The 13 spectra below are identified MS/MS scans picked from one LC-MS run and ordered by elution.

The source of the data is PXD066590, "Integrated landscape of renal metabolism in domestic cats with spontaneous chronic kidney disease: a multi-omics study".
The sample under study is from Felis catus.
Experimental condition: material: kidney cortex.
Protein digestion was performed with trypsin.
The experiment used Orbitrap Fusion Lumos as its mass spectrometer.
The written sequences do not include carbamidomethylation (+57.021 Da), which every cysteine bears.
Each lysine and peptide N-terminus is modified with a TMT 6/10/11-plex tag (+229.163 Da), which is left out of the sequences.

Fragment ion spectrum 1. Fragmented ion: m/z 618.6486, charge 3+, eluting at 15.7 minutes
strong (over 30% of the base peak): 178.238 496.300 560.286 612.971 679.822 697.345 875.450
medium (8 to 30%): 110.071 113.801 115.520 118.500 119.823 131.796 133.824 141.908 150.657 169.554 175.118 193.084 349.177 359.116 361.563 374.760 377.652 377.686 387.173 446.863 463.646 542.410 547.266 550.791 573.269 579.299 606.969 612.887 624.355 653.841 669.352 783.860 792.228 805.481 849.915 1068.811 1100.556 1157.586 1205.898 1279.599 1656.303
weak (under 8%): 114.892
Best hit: DTNHGPQNHQAHLR
Conf.: 0.99
Lower-ranked matches: n/a
Taxon: Felis catus; Precursor neutral mass: 1852.924 Da
What each peak is: [(612.971, "p-NH3+++"), (560.286, "b3+"), (496.300, "y4+"), (697.345, "b4+"), (679.822, "b10++"), (875.450, "y7+"), (1157.586, "y10+"), (624.355, "y5+"), (669.352, "a4+"), (377.686, "b5++"), (550.791, "y9++"), (579.299, "y10++"), (110.071, "imm. H"), (1100.556, "y9+"), (349.177, "b4++"), (175.118, "y1+"), (783.860, "b12++"), (547.266, "b8++")]

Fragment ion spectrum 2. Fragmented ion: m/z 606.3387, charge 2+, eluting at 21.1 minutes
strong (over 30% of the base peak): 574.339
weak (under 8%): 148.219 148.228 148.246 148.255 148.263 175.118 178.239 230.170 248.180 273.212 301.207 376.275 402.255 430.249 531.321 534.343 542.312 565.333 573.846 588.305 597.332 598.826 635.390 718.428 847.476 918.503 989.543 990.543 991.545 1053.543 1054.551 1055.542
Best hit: AEM[Oxidation]TGTK
Conf.: 0.90
Lower-ranked matches: n/a
Taxon: Felis catus; Precursor neutral mass: 1210.663 Da
What each peak is: [(574.339, "p-CH4SO++"), (230.170, "cleaved tag"), (534.343, "y3+"), (597.332, "p-H2O++"), (301.207, "b1+"), (376.275, "y1+"), (718.428, "y5-CH4SO+"), (402.255, "a2+"), (430.249, "b2+"), (847.476, "y6-CH4SO+"), (273.212, "a1+"), (635.390, "y4+")]

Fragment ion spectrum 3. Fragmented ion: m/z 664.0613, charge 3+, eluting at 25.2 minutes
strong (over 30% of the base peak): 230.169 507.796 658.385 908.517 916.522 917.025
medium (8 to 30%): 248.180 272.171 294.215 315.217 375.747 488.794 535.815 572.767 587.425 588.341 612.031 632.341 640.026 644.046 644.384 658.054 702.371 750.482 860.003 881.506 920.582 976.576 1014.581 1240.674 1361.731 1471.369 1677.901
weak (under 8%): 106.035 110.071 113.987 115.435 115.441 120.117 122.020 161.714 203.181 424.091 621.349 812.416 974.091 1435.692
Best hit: KYPEAGAGEKPR
Conf.: 0.99
Lower-ranked matches: n/a
Taxon: Felis catus; Precursor neutral mass: 1989.162 Da
What each peak is: [(658.385, "p-NH3+++"), (507.796, "y8++"), (230.169, "cleaved tag"), (908.517, "b11++"), (375.747, "b2++"), (488.794, "b4++"), (1014.581, "y8+"), (587.425, "b1+"), (976.576, "b4+"), (272.171, "y2+"), (1240.674, "y10+"), (294.215, "b1++"), (860.003, "b10++"), (658.054, "p-H2O+++"), (702.371, "y11++"), (750.482, "b2+"), (588.341, "b7++"), (315.217, "y3++"), (1361.731, "b9+")]

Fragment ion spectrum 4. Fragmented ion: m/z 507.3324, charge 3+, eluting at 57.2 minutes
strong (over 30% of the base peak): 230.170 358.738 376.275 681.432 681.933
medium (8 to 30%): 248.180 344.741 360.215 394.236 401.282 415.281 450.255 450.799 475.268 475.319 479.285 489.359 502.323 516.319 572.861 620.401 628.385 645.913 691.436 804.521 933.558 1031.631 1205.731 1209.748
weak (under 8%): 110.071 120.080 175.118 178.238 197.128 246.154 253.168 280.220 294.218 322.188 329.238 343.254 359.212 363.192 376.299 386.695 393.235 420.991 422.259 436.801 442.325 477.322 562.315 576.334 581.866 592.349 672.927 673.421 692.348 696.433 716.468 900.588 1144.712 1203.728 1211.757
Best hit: KEIAMIK
Conf.: 0.99
Lower-ranked matches: n/a
Taxon: Felis catus; Precursor neutral mass: 1518.975 Da
What each peak is: [(358.738, "b2++"), (230.170, "cleaved tag"), (376.275, "y1+"), (516.319, "b5++"), (691.436, "y4+"), (450.799, "b4++"), (415.281, "b3++"), (620.401, "y3+"), (572.861, "b6++"), (804.521, "y5+"), (489.359, "y2+"), (933.558, "y6+"), (1031.631, "b5+"), (1144.712, "b6+"), (673.421, "y4-H2O+"), (294.218, "b1++"), (900.588, "b4+"), (716.468, "b2+")]

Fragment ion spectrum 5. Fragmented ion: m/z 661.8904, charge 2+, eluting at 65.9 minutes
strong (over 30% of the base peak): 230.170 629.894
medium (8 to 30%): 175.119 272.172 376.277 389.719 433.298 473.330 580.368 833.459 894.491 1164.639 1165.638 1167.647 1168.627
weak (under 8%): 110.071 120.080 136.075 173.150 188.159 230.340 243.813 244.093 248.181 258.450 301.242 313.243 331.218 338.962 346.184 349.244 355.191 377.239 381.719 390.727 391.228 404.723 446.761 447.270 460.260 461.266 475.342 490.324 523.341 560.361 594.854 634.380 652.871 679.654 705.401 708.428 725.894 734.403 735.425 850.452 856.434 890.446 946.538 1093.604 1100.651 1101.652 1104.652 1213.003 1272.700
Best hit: FLGSESPK
Conf.: 0.98
Lower-ranked matches: n/a
Taxon: Felis catus; Precursor neutral mass: 1321.766 Da
What each peak is: [(230.170, "cleaved tag"), (376.277, "y1+"), (473.330, "y2+"), (833.459, "y6+"), (377.239, "b1+"), (850.452, "b6+"), (490.324, "b2+"), (946.538, "y7+"), (349.244, "a1+"), (634.380, "b4+"), (120.080, "imm. F"), (560.361, "y3+")]

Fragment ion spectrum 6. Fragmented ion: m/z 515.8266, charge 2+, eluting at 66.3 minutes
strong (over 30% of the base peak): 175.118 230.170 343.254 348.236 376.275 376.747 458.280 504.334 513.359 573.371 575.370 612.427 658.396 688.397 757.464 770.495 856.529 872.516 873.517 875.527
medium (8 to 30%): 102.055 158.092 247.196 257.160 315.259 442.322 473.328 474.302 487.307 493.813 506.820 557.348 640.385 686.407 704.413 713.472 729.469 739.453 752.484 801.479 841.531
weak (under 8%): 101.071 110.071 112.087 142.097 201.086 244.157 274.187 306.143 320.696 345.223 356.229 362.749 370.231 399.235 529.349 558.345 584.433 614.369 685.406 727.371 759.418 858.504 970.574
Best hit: IDVTVVR
Conf.: 0.99
Lower-ranked matches: n/a
Taxon: Felis catus; Precursor neutral mass: 1029.639 Da
What each peak is: [(175.118, "y1+"), (757.464, "b5+"), (658.396, "b4+"), (573.371, "y5+"), (458.280, "b2+"), (230.170, "cleaved tag"), (856.529, "b6+"), (688.397, "y6+"), (343.254, "b1+"), (557.348, "b3+"), (640.385, "b4-H2O+"), (257.160, "y2-NH3+"), (739.453, "b5-H2O+"), (315.259, "a1+"), (506.820, "p-H2O++"), (158.092, "y1-NH3+"), (729.469, "a5+"), (474.302, "y4+"), (529.349, "a3+"), (356.229, "y3-NH3+"), (274.187, "y2+"), (112.087, "imm. R-NH3")]

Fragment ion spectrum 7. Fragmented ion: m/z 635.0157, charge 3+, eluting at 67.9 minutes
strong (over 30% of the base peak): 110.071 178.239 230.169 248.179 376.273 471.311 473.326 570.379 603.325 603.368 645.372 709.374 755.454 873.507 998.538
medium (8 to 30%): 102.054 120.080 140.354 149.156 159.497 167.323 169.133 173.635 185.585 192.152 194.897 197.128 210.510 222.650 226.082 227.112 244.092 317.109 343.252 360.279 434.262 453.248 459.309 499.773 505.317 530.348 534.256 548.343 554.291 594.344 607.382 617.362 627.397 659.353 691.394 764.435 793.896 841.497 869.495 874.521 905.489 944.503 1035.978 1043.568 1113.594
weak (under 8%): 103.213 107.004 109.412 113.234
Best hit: IQVGQNEPVDAM[Oxidation]K
Conf.: 0.99
Lower-ranked matches: n/a
Taxon: Felis catus; Precursor neutral mass: 1902.025 Da
What each peak is: [(376.273, "y1+"), (230.169, "cleaved tag"), (570.379, "b3+"), (998.538, "b7+"), (471.311, "b2+"), (755.454, "b5+"), (645.372, "y4-CH4SO+"), (709.374, "y4+"), (841.497, "a6+"), (627.397, "b4+"), (594.344, "y3+"), (869.495, "b6+"), (530.348, "y3-CH4SO+"), (905.489, "y6+"), (459.309, "y2-CH4SO+"), (453.248, "y6++"), (343.252, "b1+"), (102.054, "imm. E")]

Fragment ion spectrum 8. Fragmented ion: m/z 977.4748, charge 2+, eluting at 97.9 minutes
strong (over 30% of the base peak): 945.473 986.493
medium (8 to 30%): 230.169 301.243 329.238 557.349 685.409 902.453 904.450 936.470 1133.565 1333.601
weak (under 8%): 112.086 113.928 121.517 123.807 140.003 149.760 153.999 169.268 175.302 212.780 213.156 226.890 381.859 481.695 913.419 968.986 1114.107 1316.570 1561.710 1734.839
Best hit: VLDQGEDFPVSEM[Oxidation]SR
Conf.: 0.90
Lower-ranked matches: n/a
Taxon: Felis catus; Precursor neutral mass: 1952.935 Da
What each peak is: [(945.473, "p-CH4SO++"), (986.493, "b7+"), (557.349, "b3+"), (904.450, "y8-CH4SO+"), (329.238, "b1+"), (230.169, "cleaved tag"), (1133.565, "b8+"), (301.243, "a1+"), (1333.601, "y12-CH4SO+"), (685.409, "b4+"), (1561.710, "y14-CH4SO+"), (112.086, "imm. R-NH3")]

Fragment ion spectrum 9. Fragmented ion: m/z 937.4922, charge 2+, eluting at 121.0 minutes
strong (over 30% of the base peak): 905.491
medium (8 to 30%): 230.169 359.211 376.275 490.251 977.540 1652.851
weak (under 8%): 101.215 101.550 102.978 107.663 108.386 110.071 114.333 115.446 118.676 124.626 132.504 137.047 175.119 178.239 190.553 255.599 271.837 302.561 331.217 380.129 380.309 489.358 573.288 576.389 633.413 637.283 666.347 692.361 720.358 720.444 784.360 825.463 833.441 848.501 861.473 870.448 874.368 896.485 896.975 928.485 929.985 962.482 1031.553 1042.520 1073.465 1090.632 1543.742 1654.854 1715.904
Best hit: EMM[Oxidation]FLEQSGSLK
Conf.: 0.98
Lower-ranked matches: n/a
Taxon: Felis catus; Precursor neutral mass: 1872.970 Da
What each peak is: [(905.491, "p-CH4SO++"), (230.169, "cleaved tag"), (376.275, "y1+"), (359.211, "b1+"), (977.540, "y7+"), (490.251, "b2+"), (833.441, "b5-CH4SO+"), (848.501, "y6+"), (720.358, "b4-CH4SO+"), (489.358, "y2+"), (720.444, "y5+"), (962.482, "b6-CH4SO+"), (573.288, "b3-CH4SO+"), (928.485, "p-H2O++"), (633.413, "y4+"), (331.217, "a1+"), (637.283, "b3+"), (576.389, "y3+"), (1090.632, "y8+"), (784.360, "b4+")]

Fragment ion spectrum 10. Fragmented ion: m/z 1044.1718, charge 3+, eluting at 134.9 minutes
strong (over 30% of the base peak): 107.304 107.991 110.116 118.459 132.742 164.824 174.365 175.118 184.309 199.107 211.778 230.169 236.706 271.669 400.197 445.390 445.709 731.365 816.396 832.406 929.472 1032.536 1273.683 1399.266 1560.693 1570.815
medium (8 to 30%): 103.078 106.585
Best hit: SPDEASLSECPGTPEAAVASLTPGISSDR
Conf.: 0.90
Lower-ranked matches: n/a
Taxon: Felis catus; Precursor neutral mass: 3129.494 Da
What each peak is: [(731.365, "y7+"), (1570.815, "y16+"), (816.396, "b6+"), (1273.683, "y13+"), (1560.693, "b13+"), (175.118, "y1+"), (929.472, "b7+"), (1032.536, "y10+"), (199.107, "int. TP"), (230.169, "cleaved tag"), (832.406, "y8+")]

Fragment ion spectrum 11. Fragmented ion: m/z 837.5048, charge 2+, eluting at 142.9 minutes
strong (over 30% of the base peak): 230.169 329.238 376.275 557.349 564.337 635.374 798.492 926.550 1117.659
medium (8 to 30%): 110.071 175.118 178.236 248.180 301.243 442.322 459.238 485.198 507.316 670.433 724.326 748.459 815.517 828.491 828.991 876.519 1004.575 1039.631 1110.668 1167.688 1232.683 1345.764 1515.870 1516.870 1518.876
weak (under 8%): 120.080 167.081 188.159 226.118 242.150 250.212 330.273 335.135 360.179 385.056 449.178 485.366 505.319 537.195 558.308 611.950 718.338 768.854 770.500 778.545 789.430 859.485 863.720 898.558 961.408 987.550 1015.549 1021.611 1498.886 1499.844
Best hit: VLDLQQIAGMK
Conf.: 0.99
Lower-ranked matches: n/a
Taxon: Felis catus; Precursor neutral mass: 1672.995 Da
What each peak is: [(230.169, "cleaved tag"), (557.349, "b3+"), (376.275, "y1+"), (635.374, "y4+"), (926.550, "b6+"), (329.238, "b1+"), (564.337, "y3+"), (798.492, "b5+"), (1117.659, "y8+"), (1039.631, "b7+"), (670.433, "b4+"), (748.459, "y5+"), (442.322, "b2+"), (301.243, "a1+"), (1004.575, "y7+"), (1110.668, "b8+"), (876.519, "y6+"), (1345.764, "y10+"), (1232.683, "y9+"), (828.991, "p-NH3++"), (507.316, "y2+"), (828.491, "p-H2O++"), (1167.688, "b9+"), (898.558, "a6+"), (242.150, "int. LQ"), (770.500, "a5+"), (987.550, "y7-NH3+"), (859.485, "y6-NH3+")]

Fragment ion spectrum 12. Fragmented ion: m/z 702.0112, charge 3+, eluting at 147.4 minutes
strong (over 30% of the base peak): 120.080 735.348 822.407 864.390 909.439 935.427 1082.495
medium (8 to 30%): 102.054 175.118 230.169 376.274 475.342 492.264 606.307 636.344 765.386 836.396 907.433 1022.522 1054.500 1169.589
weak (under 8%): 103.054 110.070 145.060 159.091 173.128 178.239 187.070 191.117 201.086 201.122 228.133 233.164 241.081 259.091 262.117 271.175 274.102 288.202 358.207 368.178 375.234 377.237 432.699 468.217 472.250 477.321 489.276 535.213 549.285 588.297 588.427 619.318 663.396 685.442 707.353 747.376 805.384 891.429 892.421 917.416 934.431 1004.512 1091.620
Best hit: FDGGEEAFISGEFNSLR
Conf.: 0.99
Lower-ranked matches: n/a
Taxon: Felis catus; Precursor neutral mass: 2103.012 Da
What each peak is: [(909.439, "y8+"), (935.427, "b7+"), (864.390, "b6+"), (120.080, "imm. F"), (822.407, "y7+"), (735.348, "b5+"), (1082.495, "b8+"), (1022.522, "y9+"), (606.307, "b4+"), (636.344, "y5+"), (102.054, "imm. E"), (492.264, "b2+"), (175.118, "y1+"), (1054.500, "a8+"), (230.169, "cleaved tag"), (907.433, "a7+"), (836.396, "a6+"), (1169.589, "y10+"), (765.386, "y6+"), (549.285, "b3+"), (707.353, "a5+"), (892.421, "y8-NH3+"), (891.429, "y8-H2O+"), (241.081, "int. EE-H2O"), (489.276, "y4+"), (375.234, "y3+"), (201.122, "int. IS"), (377.237, "b1+"), (274.102, "int. SGE"), (472.250, "y4-NH3+"), (187.070, "int. GE"), (288.202, "y2+"), (917.416, "b7-H2O+"), (173.128, "int. IS-CO"), (259.091, "int. EE"), (588.297, "b4-H2O+"), (619.318, "y5-NH3+"), (262.117, "int. FN"), (271.175, "y2-NH3+"), (1004.512, "y9-H2O+"), (358.207, "y3-NH3+"), (747.376, "y6-H2O+"), (805.384, "y7-NH3+"), (201.086, "int. EA"), (145.060, "int. SG")]

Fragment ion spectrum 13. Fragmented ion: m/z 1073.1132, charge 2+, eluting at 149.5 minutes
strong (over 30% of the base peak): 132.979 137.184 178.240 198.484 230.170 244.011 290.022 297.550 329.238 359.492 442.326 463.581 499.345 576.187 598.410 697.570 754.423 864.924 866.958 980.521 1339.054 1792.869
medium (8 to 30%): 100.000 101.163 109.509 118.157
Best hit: VIGVLEPLDPENYTK
Conf.: 0.90
Lower-ranked matches: n/a
Taxon: Felis catus; Precursor neutral mass: 2144.212 Da
What each peak is: [(230.170, "cleaved tag"), (980.521, "y6+"), (329.238, "b1+"), (598.410, "b4+"), (499.345, "b3+"), (442.326, "b2+"), (754.423, "y4+")]